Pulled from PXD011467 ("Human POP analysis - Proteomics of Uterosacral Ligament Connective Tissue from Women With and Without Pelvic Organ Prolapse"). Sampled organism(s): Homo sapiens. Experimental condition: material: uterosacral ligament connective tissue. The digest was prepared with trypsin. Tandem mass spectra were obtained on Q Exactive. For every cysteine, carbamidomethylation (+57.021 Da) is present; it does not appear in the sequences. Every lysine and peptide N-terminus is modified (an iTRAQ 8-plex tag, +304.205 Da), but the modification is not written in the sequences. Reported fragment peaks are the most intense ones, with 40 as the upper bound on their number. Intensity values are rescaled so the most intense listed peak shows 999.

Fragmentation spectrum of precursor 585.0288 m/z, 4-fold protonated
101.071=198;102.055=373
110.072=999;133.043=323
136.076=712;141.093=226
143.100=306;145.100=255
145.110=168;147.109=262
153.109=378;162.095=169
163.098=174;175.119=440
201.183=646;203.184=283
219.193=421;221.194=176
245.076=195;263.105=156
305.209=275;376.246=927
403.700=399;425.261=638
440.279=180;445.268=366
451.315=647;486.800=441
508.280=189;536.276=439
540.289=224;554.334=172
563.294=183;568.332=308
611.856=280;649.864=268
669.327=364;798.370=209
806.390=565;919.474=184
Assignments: {"Imm-E": 102.055, "Imm-H": 110.072, "Imm-C(cam)": 133.043, "y(1)": 175.119, "b(1)": 376.246, "y(6) 2+": 403.700, "y(3)": 425.261, "a(2)": 508.280, "b(2)": 536.276, "y(4)": 540.289, "y(5)": 669.327, "b(4)": 798.370, "y(6)": 806.390, "y(7)": 919.474}
Rank 1: ACFDEEASGFIHEDHLR - high
Mods: only the fixed ones
Formula: C94[13C]7H149N28[15N]O33S
Explained intensity: 44%
Bonds covered: 9 of 16
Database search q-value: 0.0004
Source protein: Myosin regulatory light polypeptide 9 (MYL9, P24844)
Residues: 108-124
Species: Homo sapiens
Observed mass: 2336.086 Da
Peptide ends: one end was not made by the enzyme
Residues whose order the peaks leave open: F3-D4, E5-F10, H15-L16